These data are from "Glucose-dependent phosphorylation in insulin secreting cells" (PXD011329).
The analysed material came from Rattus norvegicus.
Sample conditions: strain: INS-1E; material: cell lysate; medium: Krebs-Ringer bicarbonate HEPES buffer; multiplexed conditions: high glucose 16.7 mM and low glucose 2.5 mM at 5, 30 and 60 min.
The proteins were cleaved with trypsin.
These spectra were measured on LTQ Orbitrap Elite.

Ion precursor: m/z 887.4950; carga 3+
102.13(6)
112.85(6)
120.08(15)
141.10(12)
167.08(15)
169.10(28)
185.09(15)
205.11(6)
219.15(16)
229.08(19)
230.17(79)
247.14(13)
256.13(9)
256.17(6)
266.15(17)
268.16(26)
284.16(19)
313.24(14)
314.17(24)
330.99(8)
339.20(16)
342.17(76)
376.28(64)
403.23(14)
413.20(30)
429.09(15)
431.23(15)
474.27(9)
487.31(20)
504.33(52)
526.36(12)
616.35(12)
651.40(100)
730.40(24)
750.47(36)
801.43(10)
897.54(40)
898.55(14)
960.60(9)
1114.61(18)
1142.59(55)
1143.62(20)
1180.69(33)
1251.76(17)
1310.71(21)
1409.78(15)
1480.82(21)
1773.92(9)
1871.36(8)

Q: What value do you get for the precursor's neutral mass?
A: The value is 2659.463 Da, the product of (m/z − 1.00728) and 3.

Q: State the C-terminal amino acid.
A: K, that is, lysine.

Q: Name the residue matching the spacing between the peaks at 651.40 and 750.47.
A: The two peaks differ by 99.07; this matches valine (V), residue mass 99.07.

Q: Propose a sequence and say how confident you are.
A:
1. (+42.01)-ADLANEEK(+229.16)PAVAPSVFVFQK(+229.16), almost certain, 99%

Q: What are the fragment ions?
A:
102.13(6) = ?
112.85(6) = ?
120.08(15) = Imm-F
141.10(12) = int. PA-CO
167.08(15) = int. PS-H2O
169.10(28) = int. PA
185.09(15) = int. PS
205.11(6) = ?
219.15(16) = int. VF-CO
229.08(19) = b2
230.17(79) = cleaved tag
247.14(13) = int. VF
256.13(9) = int. APS
256.17(6) = ?
266.15(17) = int. PSV-H2O
268.16(26) = int. PAV
284.16(19) = int. PSV
313.24(14) = ?
314.17(24) = a3
330.99(8) = ?
339.20(16) = int. PAVA
342.17(76) = b3
376.28(64) = y1
403.23(14) = ?
413.20(30) = b4
429.09(15) = ?
431.23(15) = int. PSVF
474.27(9) = ?
487.31(20) = y2-NH3
504.33(52) = y2
526.36(12) = ?
616.35(12) = int. EEK(+229.16)
651.40(100) = y3
730.40(24) = int. NEEK(+229.16)
750.47(36) = y4
801.43(10) = ?
897.54(40) = y5
898.55(14) = ?
960.60(9) = ?
1114.61(18) = ?
1142.59(55) = b8
1143.62(20) = ?
1180.69(33) = y8
1251.76(17) = ?
1310.71(21) = ?
1409.78(15) = ?
1480.82(21) = ?
1773.92(9) = ?
1871.36(8) = ?

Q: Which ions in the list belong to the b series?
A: b2, b3, b4 and b8.